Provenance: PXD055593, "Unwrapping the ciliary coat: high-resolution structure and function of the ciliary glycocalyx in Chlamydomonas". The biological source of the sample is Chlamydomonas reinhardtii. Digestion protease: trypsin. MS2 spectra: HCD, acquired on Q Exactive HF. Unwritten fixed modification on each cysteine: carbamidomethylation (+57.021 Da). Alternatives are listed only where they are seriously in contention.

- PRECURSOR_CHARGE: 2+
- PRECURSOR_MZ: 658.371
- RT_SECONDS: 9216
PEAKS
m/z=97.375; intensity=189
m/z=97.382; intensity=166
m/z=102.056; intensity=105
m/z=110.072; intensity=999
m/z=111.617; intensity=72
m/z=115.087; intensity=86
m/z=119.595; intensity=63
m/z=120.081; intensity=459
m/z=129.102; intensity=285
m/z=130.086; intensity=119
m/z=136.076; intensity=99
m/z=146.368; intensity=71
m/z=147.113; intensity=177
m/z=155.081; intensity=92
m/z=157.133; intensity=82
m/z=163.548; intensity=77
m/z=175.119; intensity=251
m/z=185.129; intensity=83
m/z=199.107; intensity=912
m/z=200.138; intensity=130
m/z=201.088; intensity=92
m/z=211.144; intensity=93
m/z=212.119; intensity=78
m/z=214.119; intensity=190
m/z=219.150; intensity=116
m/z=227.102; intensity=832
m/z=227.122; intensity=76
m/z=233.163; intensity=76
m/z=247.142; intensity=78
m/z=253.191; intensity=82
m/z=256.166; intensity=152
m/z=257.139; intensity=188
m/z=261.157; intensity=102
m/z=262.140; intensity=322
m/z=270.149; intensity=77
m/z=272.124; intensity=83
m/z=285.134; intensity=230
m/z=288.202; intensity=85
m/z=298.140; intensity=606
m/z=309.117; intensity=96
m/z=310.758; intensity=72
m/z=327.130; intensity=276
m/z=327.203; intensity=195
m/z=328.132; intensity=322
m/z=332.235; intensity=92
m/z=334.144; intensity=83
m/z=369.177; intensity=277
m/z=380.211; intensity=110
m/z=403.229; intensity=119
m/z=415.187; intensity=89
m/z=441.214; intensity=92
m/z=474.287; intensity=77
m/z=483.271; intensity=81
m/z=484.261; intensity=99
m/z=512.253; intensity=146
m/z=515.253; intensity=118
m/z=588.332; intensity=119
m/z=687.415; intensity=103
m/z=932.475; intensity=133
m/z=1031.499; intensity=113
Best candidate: PEAALFVNLVDK
Certainty: 0.99
Mods: none
Chemical formula: C61H98N14O18
Cleavages seen: 7 of 11
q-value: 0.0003
Measured neutral mass: 1314.727 Da
Order not fixed by the main ion series: P1-E2, L5-V7, L9-V10
Annotation: 147.11 -> y(1); 262.14 -> y(2); 474.29 -> y(4); 588.33 -> y(5); 227.10 -> b(2); 298.14 -> b(3); 369.18 -> b(4); 129.10 -> y(1)-H2O; 130.09 -> y(1)-NH3; 199.11 -> a(2); 270.15 -> a(3); 256.17 -> internal AAL; 272.12 -> internal EAA; 327.20 -> internal VNL; 102.06 -> imm E; 120.08 -> imm F